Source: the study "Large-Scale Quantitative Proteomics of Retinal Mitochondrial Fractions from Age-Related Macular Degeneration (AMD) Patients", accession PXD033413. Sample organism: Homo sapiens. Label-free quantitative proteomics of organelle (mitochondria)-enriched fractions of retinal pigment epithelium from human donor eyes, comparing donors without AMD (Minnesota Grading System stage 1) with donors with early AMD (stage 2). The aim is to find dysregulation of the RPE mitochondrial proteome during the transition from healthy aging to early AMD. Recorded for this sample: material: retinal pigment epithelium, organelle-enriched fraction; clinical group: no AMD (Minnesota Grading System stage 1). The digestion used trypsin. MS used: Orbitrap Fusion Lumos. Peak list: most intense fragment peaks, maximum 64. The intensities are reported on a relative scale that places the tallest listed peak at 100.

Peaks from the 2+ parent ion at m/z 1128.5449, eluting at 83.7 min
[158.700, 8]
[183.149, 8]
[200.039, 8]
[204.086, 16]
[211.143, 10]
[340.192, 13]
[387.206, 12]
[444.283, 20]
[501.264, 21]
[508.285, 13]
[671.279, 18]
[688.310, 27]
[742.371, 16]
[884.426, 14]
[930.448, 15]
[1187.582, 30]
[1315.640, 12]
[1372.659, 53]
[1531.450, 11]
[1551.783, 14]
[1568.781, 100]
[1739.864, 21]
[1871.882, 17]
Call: KAADMGNPVGQSGLGMAYLYGR [0.90]
Mods: none
Calculated monoisotopic mass: 2255.0827 Da
Precursor error: -3.3 ppm
Intensity explained: 59%
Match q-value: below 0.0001
Taxon: Homo sapiens
Observed mass: 2255.075 Da
Order taken from the database: K1-N7, P8-V9, S12-L14, G15-Y18, L19-R22
Interpreted peaks: 508.285 = y4 | 930.448 = y8 | 1187.582 = y11 | 1315.640 = y12 | 1372.659 = y13 | 1568.781 = y15 | 688.310 = b7 | 884.426 = b9 | 671.279 = b7-NH3